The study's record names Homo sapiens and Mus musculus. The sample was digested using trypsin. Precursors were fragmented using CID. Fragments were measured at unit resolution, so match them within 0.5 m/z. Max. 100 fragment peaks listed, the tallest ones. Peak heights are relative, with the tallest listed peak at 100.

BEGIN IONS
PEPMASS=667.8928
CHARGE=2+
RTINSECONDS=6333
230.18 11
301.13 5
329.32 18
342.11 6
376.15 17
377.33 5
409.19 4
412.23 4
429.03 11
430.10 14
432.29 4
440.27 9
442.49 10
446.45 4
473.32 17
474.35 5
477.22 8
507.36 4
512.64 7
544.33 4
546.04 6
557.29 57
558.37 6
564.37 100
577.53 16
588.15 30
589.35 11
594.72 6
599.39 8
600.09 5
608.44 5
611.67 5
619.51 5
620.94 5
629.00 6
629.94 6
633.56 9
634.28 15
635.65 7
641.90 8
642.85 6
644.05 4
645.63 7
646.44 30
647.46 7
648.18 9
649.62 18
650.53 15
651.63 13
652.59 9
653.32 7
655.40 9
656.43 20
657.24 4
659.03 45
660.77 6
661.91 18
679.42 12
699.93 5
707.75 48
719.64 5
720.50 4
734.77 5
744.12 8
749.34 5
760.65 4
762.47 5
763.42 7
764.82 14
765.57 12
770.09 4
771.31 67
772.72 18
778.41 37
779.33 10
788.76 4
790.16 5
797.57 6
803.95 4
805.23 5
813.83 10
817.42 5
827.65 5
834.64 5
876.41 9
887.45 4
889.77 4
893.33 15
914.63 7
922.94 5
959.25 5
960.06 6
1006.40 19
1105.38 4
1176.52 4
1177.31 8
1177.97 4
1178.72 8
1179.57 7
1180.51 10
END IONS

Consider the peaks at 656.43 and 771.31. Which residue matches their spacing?
The spacing comes out at 114.88. That corresponds to aspartate (D), residue mass 115.03.

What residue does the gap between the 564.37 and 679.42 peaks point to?
Peak-to-peak difference 115.05; matches aspartate (D), residue mass 115.03.

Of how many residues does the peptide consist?
8 residues in total.

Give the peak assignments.
301.13 -> a1, 329.32 -> b1, 376.15 -> y1, 377.33 -> y1 13C, 442.49 -> b2, 507.36 -> y2, 557.29 -> b3, 558.37 -> b3 13C, 564.37 -> y3, 656.43 -> b4, 657.24 -> b4 13C, 659.03 -> p-H2O^2+, 679.42 -> y4, 771.31 -> b5, 778.41 -> y5, 779.33 -> y5 13C, 876.41 -> y6-NH3, 893.33 -> y6, 1006.40 -> y7

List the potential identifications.
(+229.16)-VLDVDGMK(+229.16), 0.99

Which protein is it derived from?
Synaptojanin-2 (SYNJ2, O15056, Homo sapiens), residues 948 to 955 (not unique: other genes encoding it, 2).

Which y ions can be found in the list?
y1, y2, y3, y4, y5, y6 and y7.

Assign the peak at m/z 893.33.
m/z: 893.33 | Ion: y6 | Description: the last 6 residues (DVDGMK), charge 1+

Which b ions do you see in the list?
b1, b2, b3, b4 and b5.